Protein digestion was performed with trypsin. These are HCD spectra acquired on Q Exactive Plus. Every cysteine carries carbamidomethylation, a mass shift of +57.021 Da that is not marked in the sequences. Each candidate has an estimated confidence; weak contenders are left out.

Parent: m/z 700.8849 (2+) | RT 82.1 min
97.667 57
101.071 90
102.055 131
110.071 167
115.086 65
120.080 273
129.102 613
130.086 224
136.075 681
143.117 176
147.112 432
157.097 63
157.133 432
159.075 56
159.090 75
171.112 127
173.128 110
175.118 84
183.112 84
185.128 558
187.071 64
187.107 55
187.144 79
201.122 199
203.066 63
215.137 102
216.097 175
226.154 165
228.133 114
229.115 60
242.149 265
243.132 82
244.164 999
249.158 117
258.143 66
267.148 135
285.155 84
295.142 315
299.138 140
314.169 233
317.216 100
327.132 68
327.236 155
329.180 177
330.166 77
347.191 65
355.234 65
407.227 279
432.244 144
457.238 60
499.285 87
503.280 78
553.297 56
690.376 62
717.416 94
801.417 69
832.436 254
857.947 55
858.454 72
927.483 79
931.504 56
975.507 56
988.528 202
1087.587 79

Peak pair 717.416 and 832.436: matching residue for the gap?
Gap 115.020: aspartate (D), residue mass 115.027.

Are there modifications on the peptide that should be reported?
No, there is none to report.

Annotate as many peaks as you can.
- 129.102: y1-H2O
- 185.128: b2
- 147.112: y1
- 157.133: a2
- 832.436: y8
- 314.169: b3
- 130.086: y1-NH3
- 988.528: y10
- 432.244: y4
- 102.055: E immonium
- 317.216: y3
- 717.416: y7
- 1087.587: y11
- 503.280: y5
- 330.166: internal DTL
- 931.504: y9

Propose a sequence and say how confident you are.
1) ALEVGVDTLADAVK - 0.99